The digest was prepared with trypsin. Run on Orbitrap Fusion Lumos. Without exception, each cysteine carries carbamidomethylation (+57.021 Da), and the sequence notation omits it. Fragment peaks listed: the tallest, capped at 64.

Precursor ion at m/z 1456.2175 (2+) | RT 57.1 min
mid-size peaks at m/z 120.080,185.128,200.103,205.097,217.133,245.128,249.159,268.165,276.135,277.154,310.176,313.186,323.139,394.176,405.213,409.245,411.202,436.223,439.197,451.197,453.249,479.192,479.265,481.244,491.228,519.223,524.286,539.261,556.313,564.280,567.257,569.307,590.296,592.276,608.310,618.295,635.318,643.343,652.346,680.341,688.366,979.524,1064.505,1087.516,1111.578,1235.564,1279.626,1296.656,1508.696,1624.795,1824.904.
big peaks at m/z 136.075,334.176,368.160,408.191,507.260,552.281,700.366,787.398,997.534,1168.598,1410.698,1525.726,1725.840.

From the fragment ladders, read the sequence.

Charge 2+ and m/z 1456.2175 put the neutral mass of the precursor at 2910.420 Da.

The y series goes from the C-terminus, and its starting value is water plus a proton (19.018):
y2 310.176: +291.158 = a gap (could be K + Y, in either order)
y3 409.245: +99.069 = V
y4 556.313: +147.068 = F
y5 643.343: +87.030 = S
y6 700.366: +57.023 = G
y7 787.398: +87.032 = S
y9 997.534: +210.136 = a gap (could be L/I + P, in either order)
y10 1111.578: +114.044 = N
y11 1168.598: +57.020 = G
y12 1296.656: +128.058 = Q
y13 1410.698: +114.042 = N
y14 1525.726: +115.028 = D
y15 1624.795: +99.069 = V
y16 1725.840: +101.045 = T
y17 1824.904: +99.064 = V
How far from the last y ion to MH+? 1086.52 = unidentified residues

b ladder, read from the N-terminal end, beginning with a proton (1.007):
b2 205.097: +204.090 = a gap (could be F + G, in either order)
b3 368.160: +163.063 = Y
b4 481.244: +113.084 = L/I
b5 552.281: +71.037 = A
b6 680.341: +128.060 = Q
b 1087.516: +407.175 = unidentified residues

These steps get as far as [204.090 Da]YLAQ[407.175 Da]VTVDNQGN[210.136 Da]SGSFV[291.158 Da], leaving the gaps open. Leu and Ile weigh the same, so both are written L.

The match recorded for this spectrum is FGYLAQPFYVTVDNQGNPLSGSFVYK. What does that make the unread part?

204.090 Da is FG, whose residues add up to 204.090.
407.175 Da is PFY, whose residues add up to 407.185.
210.136 Da is PL, whose residues add up to 210.137.
291.158 Da is YK, whose residues add up to 291.158.
Calculated mass 2910.423 Da; observed 2910.420 Da.

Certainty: very strong, 99%
Assigned peaks: 997.534 [y9+], 368.160 [b3+], 136.075 [Y immonium], 408.191 [PFY internal], 1725.840 [y16+], 1168.598 [y11+], 1525.726 [y14+], 787.398 [y7+], 507.260 [PFYV internal], 552.281 [b5+], 1410.698 [y13+], 334.176 [GYL internal], 700.366 [y6+], 524.286 [a5+], 453.249 [a4+], 405.213 [GYLA internal], 680.341 [b6+], 310.176 [y2+], 245.128 [PF internal], 481.244 [b4+], 1111.578 [y10+], 1824.904 [y17+], 1624.795 [y15+], 556.313 [y4+], 409.245 [y3+], 652.346 [a6+], 1279.626 [y12-NH3+], 200.103 [AQ internal], 313.186 [LAQ internal], 277.154 [YL internal], 249.159 [YL-CO internal], 217.133 [PF-CO internal], 1087.516 [b9+], 1296.656 [y12+], 120.080 [F immonium], 643.343 [y5+], 979.524 [y9-H2O+], 608.310 [PFYVT internal], 1508.696 [y14-NH3+], 185.128 [LA internal], 205.097 [b2+]